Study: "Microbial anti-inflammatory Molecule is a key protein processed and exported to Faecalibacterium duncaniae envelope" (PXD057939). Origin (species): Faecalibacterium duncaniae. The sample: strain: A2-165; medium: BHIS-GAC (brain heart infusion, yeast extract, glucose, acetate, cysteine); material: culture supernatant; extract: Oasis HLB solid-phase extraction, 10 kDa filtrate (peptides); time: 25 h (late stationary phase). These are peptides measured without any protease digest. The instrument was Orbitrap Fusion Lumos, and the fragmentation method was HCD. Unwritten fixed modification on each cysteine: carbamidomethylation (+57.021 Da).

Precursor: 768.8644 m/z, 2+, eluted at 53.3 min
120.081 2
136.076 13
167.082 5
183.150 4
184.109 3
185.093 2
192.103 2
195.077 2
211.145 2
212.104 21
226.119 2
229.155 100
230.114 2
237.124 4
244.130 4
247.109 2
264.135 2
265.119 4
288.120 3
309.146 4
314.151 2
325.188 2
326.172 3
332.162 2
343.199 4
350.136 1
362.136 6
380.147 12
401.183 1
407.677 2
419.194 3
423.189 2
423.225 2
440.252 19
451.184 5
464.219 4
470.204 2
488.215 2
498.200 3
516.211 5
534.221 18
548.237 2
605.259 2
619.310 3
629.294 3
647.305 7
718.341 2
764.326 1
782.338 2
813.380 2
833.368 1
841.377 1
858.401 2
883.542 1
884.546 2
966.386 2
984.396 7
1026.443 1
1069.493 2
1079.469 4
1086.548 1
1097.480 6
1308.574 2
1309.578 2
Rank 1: YTDAPSFSDIPNPI, 0.99
Modifications: none | Monoisotopic mass: 1535.7144 Da | Error: -0.1 ppm | Explained intensity: 82% | Protein match: Alpha-S1-casein (CSN1S1, P02662) | Protein's organism: Bos taurus | Observed mass: 1535.714 Da
Fragment annotation: imm. F = 120.081 | imm. Y = 136.076 | int(PS-H2O) = 167.082 | int(PN-CO) = 184.109 | int(PS) = 185.093 | y2-H2O = 211.145 | int(PN) = 212.104 | y2 = 229.155 | a2 = 237.124 | b2-H2O = 247.109 | b2 = 265.119 | int(TDA) = 288.120 | int(PSF-H2O) = 314.151 | y3-H2O = 325.188 | y3-NH3 = 326.172 | int(PSF) = 332.162 | y3 = 343.199 | int(FSD) = 350.136 | b3-H2O = 362.136 | b3 = 380.147 | int(PSFS) = 419.194 | a4 = 423.189 | y4-NH3 = 423.225 | y4 = 440.252 | b4 = 451.184 | int(PSFSD) = 534.221 | b5 = 548.237 | int(PSFSDI) = 647.305 | b7-H2O = 764.326 | b7 = 782.338 | b9-H2O = 966.386 | b9 = 984.396 | a10 = 1069.493 | b10-H2O = 1079.469 | y10 = 1086.548 | b10 = 1097.480 | b12 = 1308.574 | b12 iso1 = 1309.578